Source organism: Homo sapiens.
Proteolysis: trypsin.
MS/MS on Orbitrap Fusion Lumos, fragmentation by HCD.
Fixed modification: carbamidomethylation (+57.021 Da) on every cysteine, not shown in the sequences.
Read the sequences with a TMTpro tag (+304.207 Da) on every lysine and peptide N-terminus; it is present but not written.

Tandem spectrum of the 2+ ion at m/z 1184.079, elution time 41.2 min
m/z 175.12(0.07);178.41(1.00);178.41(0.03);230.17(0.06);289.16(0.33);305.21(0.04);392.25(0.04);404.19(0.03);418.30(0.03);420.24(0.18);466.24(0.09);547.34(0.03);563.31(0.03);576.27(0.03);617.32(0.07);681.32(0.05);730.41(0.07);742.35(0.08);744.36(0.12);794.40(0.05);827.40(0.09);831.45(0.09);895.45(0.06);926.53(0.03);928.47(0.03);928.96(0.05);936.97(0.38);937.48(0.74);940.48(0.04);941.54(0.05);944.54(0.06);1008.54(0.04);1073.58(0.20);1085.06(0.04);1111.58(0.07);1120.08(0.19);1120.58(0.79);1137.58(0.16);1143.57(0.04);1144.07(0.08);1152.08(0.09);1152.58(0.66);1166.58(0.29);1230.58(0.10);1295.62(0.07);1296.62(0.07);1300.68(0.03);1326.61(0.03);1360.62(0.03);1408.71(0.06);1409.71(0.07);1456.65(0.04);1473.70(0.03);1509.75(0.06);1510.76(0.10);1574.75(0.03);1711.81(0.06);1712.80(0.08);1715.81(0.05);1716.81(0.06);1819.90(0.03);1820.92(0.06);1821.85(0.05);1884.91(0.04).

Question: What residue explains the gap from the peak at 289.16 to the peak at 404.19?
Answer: The peaks are 115.03 apart, matching aspartate (D) with residue mass 115.03.

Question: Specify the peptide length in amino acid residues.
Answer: It contains 18 residues.

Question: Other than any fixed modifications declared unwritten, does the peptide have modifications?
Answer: Yes, it carries oxidation on M2 and oxidation on M11.

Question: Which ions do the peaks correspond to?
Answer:
mz,ion
175.12,y1+
289.16,y2+
404.19,y3+
576.27,y5+
744.36,y7+
1230.58,y11+
420.24,b1+
681.32,b3+
794.40,b4+
895.45,b5+
1008.54,b6+
1137.58,b7+
827.40,y8-CH4SO+
940.48,y9-CH4SO+
1166.58,y11-CH4SO+
1295.62,y12-CH4SO+
1408.71,y13-CH4SO+
1509.75,y14-CH4SO+
617.32,b3-CH4SO+
730.41,b4-CH4SO+
831.45,b5-CH4SO+
944.54,b6-CH4SO+
1073.58,b7-CH4SO+
392.25,a1+
1152.08,prec-CH4SO++
305.21,intact tag
1296.62,y12-CH4SO+ isotope
1409.71,y13-CH4SO+ isotope
1510.76,y14-CH4SO+ isotope

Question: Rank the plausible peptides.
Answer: DM(+15.99)NLTLEPEIM(+15.99)PAATDNR - firm

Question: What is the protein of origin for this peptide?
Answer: Aminoacylase-1 (ACY1, Q03154), residues 333 to 350.

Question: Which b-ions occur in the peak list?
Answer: b1, b3, b4, b5, b6 and b7.

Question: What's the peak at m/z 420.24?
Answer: You are looking at b1+ at m/z 420.24, which corresponds to the first residue (D), charge 1+.

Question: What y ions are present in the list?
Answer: y1, y2, y3, y5, y7 and y11.